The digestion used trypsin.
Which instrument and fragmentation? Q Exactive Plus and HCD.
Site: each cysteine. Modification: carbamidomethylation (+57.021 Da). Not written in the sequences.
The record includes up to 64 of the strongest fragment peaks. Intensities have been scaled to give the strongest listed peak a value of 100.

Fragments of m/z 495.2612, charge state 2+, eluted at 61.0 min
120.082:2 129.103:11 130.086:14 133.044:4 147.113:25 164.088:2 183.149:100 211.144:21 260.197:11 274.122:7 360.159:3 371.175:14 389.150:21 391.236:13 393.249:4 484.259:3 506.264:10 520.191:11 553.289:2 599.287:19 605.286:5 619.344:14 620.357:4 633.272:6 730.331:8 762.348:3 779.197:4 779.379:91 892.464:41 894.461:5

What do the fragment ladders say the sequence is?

A precursor at m/z 495.2612 with charge 2+ means a neutral mass of 988.508 Da.

Reading the y ions from the C-terminus, with water plus a proton (19.018) as the start:
y1 147.113: +128.095 = K
y2 260.197: +113.084 = L/I
y3 391.236: +131.039 = M
y4 506.264: +115.028 = D
y5 619.344: +113.080 = L/I
y6 779.379: +160.035 = C(+57.02)
y7 892.464: +113.085 = L/I
Beyond the last y ion, up to the whole peptide (MH+): 97.05 = P

b ions, from the N-terminus, starting at a proton (1.007):
b2 211.144: +210.137 = a gap that could be L/I + P
b3 371.175: +160.031 = C(+57.02)
b4 484.259: +113.084 = L/I
b5 599.287: +115.028 = D
b6 730.331: +131.044 = M
From the last b ion to the whole peptide (MH+ - H2O): 241.17 = a gap that could be K + L/I

The spectrum matches PICLDMLK, whose calculated mass is 988.509 Da. Telling L from I takes more than these masses.

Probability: 99%
What each peak is:
- 129.10: y1-H2O
- 130.09: y1-NH3
- 133.04: Imm-C(cam)
- 147.11: y1
- 183.15: a2
- 211.14: b2
- 260.20: y2
- 274.12: int IC
- 360.16: int LDM
- 371.18: b3
- 389.15: int CLD
- 391.24: y3
- 484.26: b4
- 506.26: y4
- 520.19: int CLDM
- 599.29: b5
- 619.34: y5
- 730.33: b6
- 762.35: y6-NH3
- 779.38: y6
- 892.46: y7